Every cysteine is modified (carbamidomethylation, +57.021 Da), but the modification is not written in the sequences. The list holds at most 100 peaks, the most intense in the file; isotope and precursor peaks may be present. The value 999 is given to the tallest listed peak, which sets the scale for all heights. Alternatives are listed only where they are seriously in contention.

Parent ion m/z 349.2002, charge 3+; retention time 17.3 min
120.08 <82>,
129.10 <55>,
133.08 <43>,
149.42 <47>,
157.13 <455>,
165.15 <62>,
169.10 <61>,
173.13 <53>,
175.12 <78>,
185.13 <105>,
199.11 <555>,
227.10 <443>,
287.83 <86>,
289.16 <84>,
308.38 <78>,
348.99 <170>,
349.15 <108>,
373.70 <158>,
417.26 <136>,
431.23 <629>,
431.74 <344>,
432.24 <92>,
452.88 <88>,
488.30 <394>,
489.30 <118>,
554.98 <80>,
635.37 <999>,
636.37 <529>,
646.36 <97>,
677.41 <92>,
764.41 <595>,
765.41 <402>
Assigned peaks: 289.16 = y2, 417.26 = y3, 488.30 = y4, 635.37 = y5, 764.41 = y6, 431.23 = y7^2, 287.83 = y7^3, 185.13 = b2, 373.70 = y6-H2O^2, 157.13 = a2, 169.10 = internal AP, 199.11 = internal PE-CO, 227.10 = internal PE, 120.08 = Imm-F, 431.74 = y7^2 13C, 432.24 = y7^2 13C2, 489.30 = y4 13C, 636.37 = y5 13C, 765.41 = y6 13C
Leading candidate: LAPEFAKRN, probability 99%
Calculated monoisotopic mass: 1044.5716 Da; Precursor error: +6.8 ppm; Share of listed intensity explained: 86%; Protein's organism: Homo sapiens; Measured neutral mass: 1044.579 Da; Stretches of unproven order: L1-A2, R8-N9

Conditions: Sample from Homo sapiens. Fragmentation = HCD.